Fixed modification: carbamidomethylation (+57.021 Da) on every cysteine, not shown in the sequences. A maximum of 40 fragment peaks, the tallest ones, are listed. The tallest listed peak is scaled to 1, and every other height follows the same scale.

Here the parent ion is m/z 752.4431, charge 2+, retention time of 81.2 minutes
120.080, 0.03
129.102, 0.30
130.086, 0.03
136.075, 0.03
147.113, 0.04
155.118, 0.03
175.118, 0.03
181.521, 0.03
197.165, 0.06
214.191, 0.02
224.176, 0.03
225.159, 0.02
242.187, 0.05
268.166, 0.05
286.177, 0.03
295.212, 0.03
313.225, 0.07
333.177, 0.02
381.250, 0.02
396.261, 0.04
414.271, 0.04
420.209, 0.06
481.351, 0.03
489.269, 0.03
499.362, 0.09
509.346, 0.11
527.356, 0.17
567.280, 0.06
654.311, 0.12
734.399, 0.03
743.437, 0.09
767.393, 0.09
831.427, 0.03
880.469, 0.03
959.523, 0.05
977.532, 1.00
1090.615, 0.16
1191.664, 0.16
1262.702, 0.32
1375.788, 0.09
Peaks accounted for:
m/z 120.080: imm F
m/z 129.102: y1-H2O
m/z 130.086: y1-NH3
m/z 147.113: y1
m/z 214.191: a2
m/z 224.176: b2-H2O
m/z 225.159: b2-NH3
m/z 242.187: b2
m/z 268.166: internal LAT-H2O
m/z 286.177: internal LAT
m/z 295.212: b3-H2O
m/z 313.225: b3
m/z 333.177: y3
m/z 396.261: b4-H2O
m/z 414.271: b4
m/z 420.209: y4
m/z 489.269: y9^2
m/z 499.362: a5
m/z 509.346: b5-H2O
m/z 527.356: b5
m/z 567.280: y5
m/z 654.311: y6
m/z 743.437: parent-H2O^2
m/z 767.393: y7
m/z 959.523: y9-H2O
m/z 977.532: y9
m/z 1090.615: y10
m/z 1191.664: y11
m/z 1262.702: y12
m/z 1375.788: y13
Sequence: KLATLPLLSFSGEK (confidence 99%)
Calculated monoisotopic mass: 1502.8708 Da
Intensity explained: 92%
Cleavages seen: 11 of 13
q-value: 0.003
Protein's organism: Pisum sativum
Residues whose order the peaks leave open: P6-L7, G12-E13

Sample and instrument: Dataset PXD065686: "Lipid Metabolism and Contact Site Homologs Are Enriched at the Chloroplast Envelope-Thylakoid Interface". The biological source of the sample is Lathyrus oleraceus. Sample conditions: material: chloroplast membrane fraction; extract: sucrose gradient membrane fraction, in-gel tryptic digest. The peptides result from digestion with trypsin. The instrument used was Orbitrap Eclipse.